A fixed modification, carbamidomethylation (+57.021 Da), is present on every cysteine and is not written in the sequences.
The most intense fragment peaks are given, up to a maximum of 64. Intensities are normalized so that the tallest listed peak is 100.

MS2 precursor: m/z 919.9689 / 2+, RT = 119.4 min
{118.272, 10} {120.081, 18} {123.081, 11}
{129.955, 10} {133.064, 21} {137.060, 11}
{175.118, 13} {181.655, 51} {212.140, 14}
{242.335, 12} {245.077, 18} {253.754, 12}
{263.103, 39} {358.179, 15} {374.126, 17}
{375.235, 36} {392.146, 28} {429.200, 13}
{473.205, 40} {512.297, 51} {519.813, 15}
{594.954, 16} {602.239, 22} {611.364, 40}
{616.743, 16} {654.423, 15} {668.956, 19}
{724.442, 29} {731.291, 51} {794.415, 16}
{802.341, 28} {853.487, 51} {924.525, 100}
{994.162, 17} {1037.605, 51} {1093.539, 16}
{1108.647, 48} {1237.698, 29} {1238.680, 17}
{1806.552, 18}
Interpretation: (-17.03)-QVFDEEALAELVHSIR, 0.99
Modified residues: cyclisation to pyroglutamate on the N-terminus | Chemical formula: C82H127N21O27 | Calculated mass: 1837.9210 Da | Error: +1.2 ppm | Cleavages seen: 12 of 15 | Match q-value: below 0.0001 | Source protein: Probable chromosome-partitioning protein ParB (parB, P9WIJ9) | Species: Mycobacterium tuberculosis | Residues whose order the peaks leave open: Q1-F3, S14-I15
Peaks accounted for:
{118.272, 10} [unknown] {120.081, 18} [imm(F)] {123.081, 11} [unknown]
{129.955, 10} [unknown] {133.064, 21} [unknown] {137.060, 11} [unknown]
{175.118, 13} [y1] {181.655, 51} [unknown] {212.140, 14} [unknown]
{242.335, 12} [unknown] {245.077, 18} [int(DE)] {253.754, 12} [unknown]
{263.103, 39} [int(FD)] {358.179, 15} [b3] {374.126, 17} [unknown]
{375.235, 36} [y3] {392.146, 28} [int(FDE)] {429.200, 13} [unknown]
{473.205, 40} [b4] {512.297, 51} [y4] {519.813, 15} [unknown]
{594.954, 16} [unknown] {602.239, 22} [b5] {611.364, 40} [y5]
{616.743, 16} [unknown] {654.423, 15} [unknown] {668.956, 19} [unknown]
{724.442, 29} [y6] {731.291, 51} [b6] {794.415, 16} [unknown]
{802.341, 28} [b7] {853.487, 51} [y7] {924.525, 100} [y8]
{994.162, 17} [unknown] {1037.605, 51} [y9] {1093.539, 16} [unknown]
{1108.647, 48} [y10] {1237.698, 29} [y11] {1238.680, 17} [unknown]
{1806.552, 18} [unknown]

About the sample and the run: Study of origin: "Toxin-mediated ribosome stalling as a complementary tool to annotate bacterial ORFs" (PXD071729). Sample source (organism): Mycobacterium tuberculosis H37Rv. Cleavage enzyme: trypsin. Spectra from Orbitrap Eclipse.